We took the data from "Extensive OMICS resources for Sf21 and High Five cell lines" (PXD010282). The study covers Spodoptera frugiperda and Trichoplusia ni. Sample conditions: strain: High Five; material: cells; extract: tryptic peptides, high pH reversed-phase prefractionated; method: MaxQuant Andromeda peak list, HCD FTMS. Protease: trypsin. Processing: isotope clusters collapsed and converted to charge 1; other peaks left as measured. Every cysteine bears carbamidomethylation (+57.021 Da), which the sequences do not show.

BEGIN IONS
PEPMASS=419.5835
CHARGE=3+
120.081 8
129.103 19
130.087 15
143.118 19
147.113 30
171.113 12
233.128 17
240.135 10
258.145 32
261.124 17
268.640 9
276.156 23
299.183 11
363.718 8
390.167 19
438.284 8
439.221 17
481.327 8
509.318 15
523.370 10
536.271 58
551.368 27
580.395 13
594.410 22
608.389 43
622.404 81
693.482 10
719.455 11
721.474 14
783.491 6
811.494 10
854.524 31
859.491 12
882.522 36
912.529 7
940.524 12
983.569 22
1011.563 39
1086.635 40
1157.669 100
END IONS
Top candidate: VAARPLLPYEK (confident, 99%)
Modifications: none; Error: -0.1 ppm; Backbone bonds with an ion: 8 of 10; Protein: LOW QUALITY PROTEIN: CCA tRNA nucleotidyltransferase 1, mitochondrial-like (LOC113506704, A0A7E5WWV8); Organism: Trichoplusia ni; Observed mass: 1255.729 Da
Identified fragments:
- 147.113: y1
- 276.156: y2
- 439.221: y3
- 536.271: y4
- 268.640: y4(2+)
- 859.491: y7
- 1086.635: y9
- 1157.669: y10
- 171.113: b2
- 608.389: b6
- 721.474: b7
- 129.103: y1-H2O
- 130.087: y1-NH3
- 258.145: y2-H2O
- 143.118: a2
- 580.395: a6
- 693.482: a7
- 233.128: internal PY-CO
- 261.124: internal PY
- 299.183: internal AAR
- 390.167: internal PYE
- 438.284: internal ARPL